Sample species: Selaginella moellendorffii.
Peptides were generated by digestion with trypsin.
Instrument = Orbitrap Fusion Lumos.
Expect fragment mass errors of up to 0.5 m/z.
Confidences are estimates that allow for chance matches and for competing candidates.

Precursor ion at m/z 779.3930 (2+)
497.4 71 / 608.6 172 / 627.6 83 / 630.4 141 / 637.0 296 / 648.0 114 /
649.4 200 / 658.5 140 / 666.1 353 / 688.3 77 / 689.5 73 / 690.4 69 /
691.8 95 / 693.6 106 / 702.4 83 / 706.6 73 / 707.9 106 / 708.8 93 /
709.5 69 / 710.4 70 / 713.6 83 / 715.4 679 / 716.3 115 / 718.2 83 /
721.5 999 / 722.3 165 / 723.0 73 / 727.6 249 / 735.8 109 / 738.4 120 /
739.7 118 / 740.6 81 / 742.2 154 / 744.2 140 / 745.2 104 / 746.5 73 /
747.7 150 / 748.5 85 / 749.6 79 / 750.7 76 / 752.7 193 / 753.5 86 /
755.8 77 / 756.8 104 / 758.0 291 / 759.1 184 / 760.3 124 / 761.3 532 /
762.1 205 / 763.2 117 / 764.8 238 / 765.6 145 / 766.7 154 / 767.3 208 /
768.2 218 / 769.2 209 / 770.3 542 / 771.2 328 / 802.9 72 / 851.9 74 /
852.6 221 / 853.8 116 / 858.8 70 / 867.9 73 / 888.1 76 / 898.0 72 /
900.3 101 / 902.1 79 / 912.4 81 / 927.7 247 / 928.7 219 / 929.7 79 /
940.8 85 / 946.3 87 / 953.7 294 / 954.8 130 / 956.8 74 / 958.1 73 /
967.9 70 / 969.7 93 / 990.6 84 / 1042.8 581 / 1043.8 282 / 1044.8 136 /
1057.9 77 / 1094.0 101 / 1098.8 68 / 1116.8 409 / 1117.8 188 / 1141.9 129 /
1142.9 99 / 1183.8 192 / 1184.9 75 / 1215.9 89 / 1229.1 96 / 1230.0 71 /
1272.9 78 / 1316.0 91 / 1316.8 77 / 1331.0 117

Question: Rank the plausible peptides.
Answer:
  NIDVYTSSFRPMK: 0.99

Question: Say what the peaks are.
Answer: {"y7": 852.6, "y8": 953.7, "y9": 1116.8, "y10": 1215.9, "y10++": 608.6, "y11": 1331.0, "y11++": 666.1, "b6": 706.6, "b10": 1183.8, "y9-H2O": 1098.8, "precursor-H2O++": 770.3, "y7 isotope": 853.8, "y8 isotope": 954.8, "y9 isotope": 1117.8, "b10 isotope": 1184.9}

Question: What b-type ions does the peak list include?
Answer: b6 and b10.

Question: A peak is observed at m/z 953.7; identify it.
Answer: m/z 953.7 = y8; the last 8 residues (TSSFRPMK), charge 1+.

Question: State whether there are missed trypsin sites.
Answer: None present.

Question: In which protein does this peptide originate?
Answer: Glutathione reductase (SELMODRAFT_266942, D8R400), residues 380 to 392 (not unique: other genes encoding it, 1).